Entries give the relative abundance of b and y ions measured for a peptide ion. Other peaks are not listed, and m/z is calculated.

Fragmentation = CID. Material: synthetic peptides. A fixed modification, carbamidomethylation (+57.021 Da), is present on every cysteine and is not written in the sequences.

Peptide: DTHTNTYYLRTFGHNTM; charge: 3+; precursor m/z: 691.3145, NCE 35
217.082	2	b2
251.106	5	y2
335.643	9	b6^2
354.141	9	b3
365.149	4	y3
455.188	9	b4
502.208	5	y4
538.769	4	y9^2
555.249	11	b9^2
559.229	9	y5
620.301	66	y10^2
633.299	16	b10^2
670.279	18	b6
683.823	4	b11^2
701.832	2	y11^2
706.298	2	y6
752.356	11	y12^2
757.357	7	b12^2
785.868	16	b13^2
807.345	5	y7
809.378	36	y13^2
833.342	5	b7
854.397	57	b14^2
859.901	100	y14^2
911.419	36	b15^2
928.431	25	y15^2
961.943	4	b16^2
963.447	5	y8
996.406	2	b8
1076.531	2	y9

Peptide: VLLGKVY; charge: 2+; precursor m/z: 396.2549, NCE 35
182.081	2	y1
213.160	43	b2
281.150	2	y2
290.179	2	y5^2
326.244	6	b3
346.721	2	y6^2
466.266	15	y4
579.350	100	y5
610.429	4	b6
692.434	3	y6

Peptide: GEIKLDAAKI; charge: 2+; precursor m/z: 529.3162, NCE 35
187.071	6	b2
260.197	11	y2
271.171	7	b5^2
300.155	9	b3
315.695	4	y6^2
328.684	4	b6^2
331.234	3	y3
364.203	16	b7^2
379.742	14	y7^2
399.721	4	b8^2
402.271	29	y4
428.250	13	b4
436.284	90	y8^2
463.769	30	b9^2
500.806	83	y9^2
517.298	24	y5
541.334	13	b5
630.382	36	y6
656.361	40	b6
727.398	14	b7
758.477	21	y7
798.436	100	b8
871.561	7	y8
926.531	23	b9

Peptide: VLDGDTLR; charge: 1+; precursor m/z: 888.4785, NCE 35
288.203	2	y2
389.251	42	y3
500.235	1	b5
504.278	1	y4
561.299	100	y5
601.283	3	b6
676.326	6	y6
714.367	3	b7
789.410	1	y7

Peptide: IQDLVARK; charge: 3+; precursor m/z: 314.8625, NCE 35
147.113	3	y1
187.629	2	y3^2
237.163	2	y4^2
242.150	9	b2
293.705	18	y5^2
303.214	4	y2
351.219	56	y6^2
357.177	9	b3
374.251	19	y3
398.737	3	b7^2
415.248	100	y7^2
470.261	8	b4
473.319	4	y4

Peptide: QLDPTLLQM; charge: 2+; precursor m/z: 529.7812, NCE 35
150.058	2	y1
242.150	26	b2
278.117	26	y2
357.177	13	b3
391.201	100	y3
504.285	6	y4
555.277	6	b5
668.361	96	b6
702.385	15	y6
781.445	68	b7
817.412	2	y7
909.504	57	b8

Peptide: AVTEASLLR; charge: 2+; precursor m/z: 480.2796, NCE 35
171.113	16	b2
175.119	7	y1
272.160	16	b3
288.203	16	y2
395.227	78	y7^2
401.203	20	b4
444.761	7	y8^2
472.240	91	b5
488.319	29	y4
559.272	40	b6
672.356	7	b7
688.399	22	y6
785.440	9	b8
789.446	100	y7

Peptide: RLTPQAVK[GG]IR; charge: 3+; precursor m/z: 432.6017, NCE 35
135.600	3	b2^2
175.119	9	y1
234.650	3	b4^2
265.674	9	y3^2
270.192	7	b2
288.203	43	y2
298.679	31	b5^2
315.208	44	y4^2
334.198	39	b6^2
350.727	19	y5^2
371.240	37	b3
383.732	15	b7^2
414.756	6	y6^2
463.283	13	y7^2
468.293	3	b4
504.801	6	b8^2
513.806	1	y8^2
530.341	100	y3
561.343	2	b9^2
570.348	2	y9^2
596.352	37	b5
629.409	39	y4
667.389	51	b6
700.446	42	y5
766.457	19	b7
828.505	1	y6

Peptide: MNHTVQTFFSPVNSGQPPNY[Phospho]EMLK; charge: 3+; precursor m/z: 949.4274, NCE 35
383.150	1	b3
391.237	2	y3
439.180	1	y6^2
484.197	2	b4
487.706	4	y7^2
520.280	3	y4
536.233	62	y8^2
583.266	9	b5
597.274	2	b10^2
600.262	1	y9^2
628.773	4	y10^2
672.289	4	y11^2
695.335	1	b12^2
711.324	7	b6
729.310	6	y12^2
752.356	3	b13^2
763.310	6	y5
778.844	3	y13^2
795.872	8	b14^2
812.372	7	b7
824.383	5	b15^2
827.371	26	y14^2
870.887	36	y15^2
877.353	6	y6
888.412	63	b16^2
936.939	4	b17^2
959.440	4	b8
974.405	7	y7
1071.458	100	y8
1106.509	18	b9
1132.508	1	y19^2
1164.001	1	b20^2
1193.541	11	b10
1199.517	3	y9
1228.522	3	b21^2
1256.538	6	y10
1294.043	1	b22^2
1343.570	2	y11
1389.662	4	b12
1457.613	2	y12
1503.705	2	b13
1647.758	1	b15
1740.766	1	y15
1775.817	12	b16

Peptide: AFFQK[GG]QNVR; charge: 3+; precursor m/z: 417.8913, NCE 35
175.119	2	y1
219.113	9	b2
274.187	2	y2
366.181	2	b3
368.692	2	b5^2
379.717	10	y5^2
388.230	5	y3
432.722	1	b6^2
443.746	3	y6^2
494.240	1	b4
516.289	4	y4
517.281	100	y7^2
590.815	3	y8^2

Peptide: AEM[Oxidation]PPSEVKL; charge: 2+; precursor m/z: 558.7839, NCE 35
201.087	4	b2
260.197	12	y2
348.122	26	b3
359.265	6	y3
445.175	3	b4
458.744	70	y8^2
488.308	1	y4
493.237	39	b9^2
523.265	4	y9^2
542.228	2	b5
629.260	1	b6
672.393	7	y6
758.303	6	b7
769.445	100	y7
857.371	21	b8
916.481	12	y8
985.466	3	b9